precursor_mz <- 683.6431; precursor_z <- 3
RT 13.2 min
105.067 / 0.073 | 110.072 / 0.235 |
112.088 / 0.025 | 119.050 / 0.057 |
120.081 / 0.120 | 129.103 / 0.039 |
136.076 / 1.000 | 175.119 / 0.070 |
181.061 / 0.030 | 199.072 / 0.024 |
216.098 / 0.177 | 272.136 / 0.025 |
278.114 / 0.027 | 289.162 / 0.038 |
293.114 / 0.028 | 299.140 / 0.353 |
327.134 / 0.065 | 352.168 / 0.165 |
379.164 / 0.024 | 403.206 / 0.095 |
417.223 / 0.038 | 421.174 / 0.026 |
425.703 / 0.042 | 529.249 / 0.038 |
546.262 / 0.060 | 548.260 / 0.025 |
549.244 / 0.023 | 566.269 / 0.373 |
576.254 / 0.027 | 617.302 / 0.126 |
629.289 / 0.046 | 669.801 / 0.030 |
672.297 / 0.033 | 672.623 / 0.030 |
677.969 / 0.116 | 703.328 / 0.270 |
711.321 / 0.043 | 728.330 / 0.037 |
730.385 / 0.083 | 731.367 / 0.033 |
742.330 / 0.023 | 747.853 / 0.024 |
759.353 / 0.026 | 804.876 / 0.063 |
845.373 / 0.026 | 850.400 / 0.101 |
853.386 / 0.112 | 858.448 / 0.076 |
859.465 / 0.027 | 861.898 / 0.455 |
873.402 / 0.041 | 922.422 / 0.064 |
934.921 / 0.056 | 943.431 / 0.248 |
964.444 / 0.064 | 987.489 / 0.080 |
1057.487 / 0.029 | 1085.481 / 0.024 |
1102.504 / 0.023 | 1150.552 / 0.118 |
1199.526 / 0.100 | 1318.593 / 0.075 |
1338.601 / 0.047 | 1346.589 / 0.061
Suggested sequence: YYNNRPNYNFHYNNR
Estimated probability: 0.99
Runners-up: none
Chemical formula: C92H121N29O26 | Monoisotopic mass: 2047.9038 Da | Mass error: +1.8 ppm | Share of listed intensity explained: 77% | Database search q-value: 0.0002 | Species: Plasmodium falciparum | Measured neutral mass: 2047.907 Da | Residues the ladder does not order: P6-N7
Interpreted peaks:
110.072 → imm. H
112.088 → imm. R-NH3
120.081 → imm. F
136.076 → imm. Y
175.119 → y1
272.136 → y2-NH3
278.114 → int(YN)
289.162 → y2
299.140 → a2
327.134 → b2
352.168 → y5^2
403.206 → y3
425.703 → y6^2
548.260 → y4-H2O
549.244 → y4-NH3
566.269 → y4
629.289 → y14^3
669.801 → y10^2
677.969 → precursor-NH3^3
703.328 → y5
711.321 → b5
742.330 → b11^2
747.853 → y11^2
804.876 → y12^2
850.400 → y6
853.386 → y13-NH3^2
861.898 → y13^2
922.422 → b7
934.921 → y14-NH3^2
943.431 → y14^2
964.444 → y7
1057.487 → a8
1085.481 → b8
1199.526 → b9
1318.593 → a10
1338.601 → y10
1346.589 → b10

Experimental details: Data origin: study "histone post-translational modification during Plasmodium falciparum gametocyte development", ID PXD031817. Source organism: Plasmodium falciparum 3D7. The study characterizes histone post-translational modifications in Plasmodium falciparum gametocytes across development. Histones were extracted from early (day 4, stage II), middle (day 8, stage III-IV) and late (day 12, stage V) gametocytes and analysed by mass spectrometry. Recorded for this sample: strain: 3D7; material: gametocytes; extract: acid-extracted histones, in-gel digest. The proteins had been digested by trypsin. The mass spectrometer used for acquisition was Q Exactive Plus.